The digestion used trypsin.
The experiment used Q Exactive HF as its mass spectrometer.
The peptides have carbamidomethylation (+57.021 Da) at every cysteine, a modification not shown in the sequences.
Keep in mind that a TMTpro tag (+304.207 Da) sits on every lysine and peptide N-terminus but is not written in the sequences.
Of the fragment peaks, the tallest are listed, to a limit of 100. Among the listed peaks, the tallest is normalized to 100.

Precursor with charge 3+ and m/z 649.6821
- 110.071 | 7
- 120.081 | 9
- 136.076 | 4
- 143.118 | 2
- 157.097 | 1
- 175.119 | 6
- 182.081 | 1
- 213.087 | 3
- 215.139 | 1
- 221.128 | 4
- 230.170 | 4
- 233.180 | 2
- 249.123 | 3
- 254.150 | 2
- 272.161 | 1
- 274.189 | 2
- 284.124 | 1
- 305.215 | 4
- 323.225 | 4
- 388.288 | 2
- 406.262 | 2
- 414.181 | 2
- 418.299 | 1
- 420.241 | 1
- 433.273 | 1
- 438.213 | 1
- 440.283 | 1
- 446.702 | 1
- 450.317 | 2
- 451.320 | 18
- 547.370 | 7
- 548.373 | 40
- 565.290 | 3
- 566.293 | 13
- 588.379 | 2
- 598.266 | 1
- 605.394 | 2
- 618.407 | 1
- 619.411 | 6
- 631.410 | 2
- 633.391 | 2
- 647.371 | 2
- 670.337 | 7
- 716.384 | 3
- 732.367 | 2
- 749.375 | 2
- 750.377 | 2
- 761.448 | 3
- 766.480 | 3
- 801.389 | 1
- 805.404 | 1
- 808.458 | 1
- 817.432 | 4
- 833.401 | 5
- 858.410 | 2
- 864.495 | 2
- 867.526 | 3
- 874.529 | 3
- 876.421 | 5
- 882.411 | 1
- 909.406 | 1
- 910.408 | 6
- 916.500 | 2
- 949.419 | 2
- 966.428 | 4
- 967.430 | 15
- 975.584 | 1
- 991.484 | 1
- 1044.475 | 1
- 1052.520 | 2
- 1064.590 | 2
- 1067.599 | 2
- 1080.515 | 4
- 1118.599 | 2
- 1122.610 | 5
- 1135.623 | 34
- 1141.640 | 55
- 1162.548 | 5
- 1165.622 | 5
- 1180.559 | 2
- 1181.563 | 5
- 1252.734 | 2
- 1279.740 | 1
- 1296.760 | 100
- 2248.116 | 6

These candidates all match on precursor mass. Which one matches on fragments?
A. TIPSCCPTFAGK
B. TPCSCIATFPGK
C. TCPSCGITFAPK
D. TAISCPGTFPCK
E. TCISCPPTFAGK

Answer: C (TCPSCGITFAPK). The number of matched b and y ions is 2 for A, 5 for B, 12 for C, 2 for D and 3 for E.

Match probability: 99%
Fragment ions:
immonium F: 120.081
int(GIT-H2O): 254.150
int(GIT): 272.161
tag ion: 305.215
b1: 406.262
y1: 451.320
y2: 548.373
b2: 566.293
y3: 619.411
b4-H2O: 732.367
b4: 750.377
y4: 766.480
y5: 867.526
a5: 882.411
b5: 910.408
b6-H2O: 949.419
b6: 967.430
a7: 1052.520
b7: 1080.515
b8: 1181.563